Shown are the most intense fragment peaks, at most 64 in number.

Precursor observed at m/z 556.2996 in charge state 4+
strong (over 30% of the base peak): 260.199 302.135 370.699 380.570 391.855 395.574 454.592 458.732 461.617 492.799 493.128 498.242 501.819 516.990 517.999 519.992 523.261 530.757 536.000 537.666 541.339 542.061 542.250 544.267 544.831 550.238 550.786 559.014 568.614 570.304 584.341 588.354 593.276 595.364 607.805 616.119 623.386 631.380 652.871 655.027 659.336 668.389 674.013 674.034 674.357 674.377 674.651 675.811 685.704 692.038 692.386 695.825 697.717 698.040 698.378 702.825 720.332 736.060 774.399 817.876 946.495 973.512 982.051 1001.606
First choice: MAGSSRKEAESSPFVERLLK (probable, 90%)
Precursor error: +7.5 ppm; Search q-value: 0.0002; Measured neutral mass: 2221.169 Da; Order not shown by the fragments: S4-A9, P13-L18, L19-K20
Peak annotations: {"260.20": "y2+", "1001.61": "y8+", "544.83": "y9++", "588.35": "y10++", "652.87": "y11++", "982.05": "y17++", "655.03": "y17+++", "674.03": "y18+++", "697.72": "y19+++", "492.80": "y8-NH3++", "973.51": "y17-NH3++"}

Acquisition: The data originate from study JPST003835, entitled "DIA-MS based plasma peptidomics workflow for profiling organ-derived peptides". The sample material stems from Mus musculus. Sample details: material: liver; extract: endogenous peptide extract. Data were acquired on peptides that had not been treated with a protease. Mass spectrometer: timsTOF HT.